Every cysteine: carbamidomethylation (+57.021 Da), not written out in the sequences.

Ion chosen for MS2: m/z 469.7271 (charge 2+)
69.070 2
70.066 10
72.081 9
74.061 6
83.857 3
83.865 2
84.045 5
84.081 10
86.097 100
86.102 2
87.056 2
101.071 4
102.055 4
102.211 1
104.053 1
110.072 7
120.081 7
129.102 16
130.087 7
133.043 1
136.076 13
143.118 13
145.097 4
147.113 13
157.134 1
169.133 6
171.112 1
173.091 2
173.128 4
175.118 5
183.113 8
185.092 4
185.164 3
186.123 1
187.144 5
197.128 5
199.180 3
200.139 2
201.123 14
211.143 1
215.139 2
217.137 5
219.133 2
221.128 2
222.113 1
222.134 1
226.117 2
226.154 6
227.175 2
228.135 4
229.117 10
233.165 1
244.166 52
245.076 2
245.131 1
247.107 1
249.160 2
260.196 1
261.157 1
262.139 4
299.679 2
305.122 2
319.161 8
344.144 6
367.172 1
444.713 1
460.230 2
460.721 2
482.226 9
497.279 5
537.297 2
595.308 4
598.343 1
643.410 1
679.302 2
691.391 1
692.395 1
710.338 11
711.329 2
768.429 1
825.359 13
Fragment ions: 147.113: y1 +K; 262.139: y2 +D; 319.161: y3 +G; 482.226: y4 +Y; 595.308: y5 +I; 710.338: y6 +D; 825.359: y7 +D; 229.117: b2 +ID; 344.144: b3 +D; 129.102: y1-H2O; 130.087: y1-NH3; 201.123: a2; 460.721: prec-H2O^2; 84.081: imm K-NH3; 86.097: imm L/I; 136.076: imm Y
Ranking:
1. IDDIYGDK: 99%
Calculated mass: 937.4393 Da | Explained intensity: 49% | Precursor neutral mass: 937.440 Da | Stretches of unproven order: none

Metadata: The sample material stems from Psylliodes chrysocephalus. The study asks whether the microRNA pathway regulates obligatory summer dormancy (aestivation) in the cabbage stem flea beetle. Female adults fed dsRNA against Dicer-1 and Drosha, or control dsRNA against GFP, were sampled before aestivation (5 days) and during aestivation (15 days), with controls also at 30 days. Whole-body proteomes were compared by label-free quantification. The sample: material: whole body, adult females (pool of 4). The digesting enzyme was trypsin. Mass spectrometer: Q Exactive. Fragmentation method: HCD.